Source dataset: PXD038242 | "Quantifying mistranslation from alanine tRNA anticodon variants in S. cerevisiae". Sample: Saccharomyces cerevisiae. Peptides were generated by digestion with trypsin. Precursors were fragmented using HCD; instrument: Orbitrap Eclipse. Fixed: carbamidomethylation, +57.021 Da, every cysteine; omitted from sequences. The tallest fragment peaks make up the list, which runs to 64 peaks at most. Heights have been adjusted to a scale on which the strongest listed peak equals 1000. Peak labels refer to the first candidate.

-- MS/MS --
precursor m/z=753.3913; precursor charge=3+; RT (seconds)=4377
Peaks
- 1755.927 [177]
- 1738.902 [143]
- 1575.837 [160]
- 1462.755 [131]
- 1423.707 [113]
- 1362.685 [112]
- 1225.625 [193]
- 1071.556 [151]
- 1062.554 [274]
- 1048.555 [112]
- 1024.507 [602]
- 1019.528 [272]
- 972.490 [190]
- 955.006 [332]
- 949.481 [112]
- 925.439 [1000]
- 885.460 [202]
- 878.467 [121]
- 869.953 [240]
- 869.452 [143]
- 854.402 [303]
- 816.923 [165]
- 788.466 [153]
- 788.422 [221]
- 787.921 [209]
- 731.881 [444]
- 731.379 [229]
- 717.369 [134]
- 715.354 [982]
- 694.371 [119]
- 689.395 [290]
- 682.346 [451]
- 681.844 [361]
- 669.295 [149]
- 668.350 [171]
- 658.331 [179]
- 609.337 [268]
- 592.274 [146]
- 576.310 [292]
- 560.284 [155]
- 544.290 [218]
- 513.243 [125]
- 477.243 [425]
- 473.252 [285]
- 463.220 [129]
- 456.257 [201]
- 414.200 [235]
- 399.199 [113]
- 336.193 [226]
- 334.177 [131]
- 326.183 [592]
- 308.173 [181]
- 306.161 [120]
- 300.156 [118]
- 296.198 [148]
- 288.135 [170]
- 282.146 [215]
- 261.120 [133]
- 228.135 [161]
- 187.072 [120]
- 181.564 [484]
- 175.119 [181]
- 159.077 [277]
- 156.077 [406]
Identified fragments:
175.119	y_1+
306.161	y_2+
694.371	y_5+
854.402	y_6+
925.439	y_7+
463.220	y_7++
1024.507	y_8+
816.923	y_13++
228.135	b_2+
513.243	b_5+
Call: LNNNGIPINNK(+42.01)VACQFIMR (prob. 99%)
Modified residues: acetylation on K11 | Precursor mass error: +2.7 ppm | Bond coverage: 9 of 18 | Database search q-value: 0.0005 | Observed mass: 2257.152 Da | Residues whose order the peaks leave open: L1-N2, N3-G5, P7-K11, Q15-I17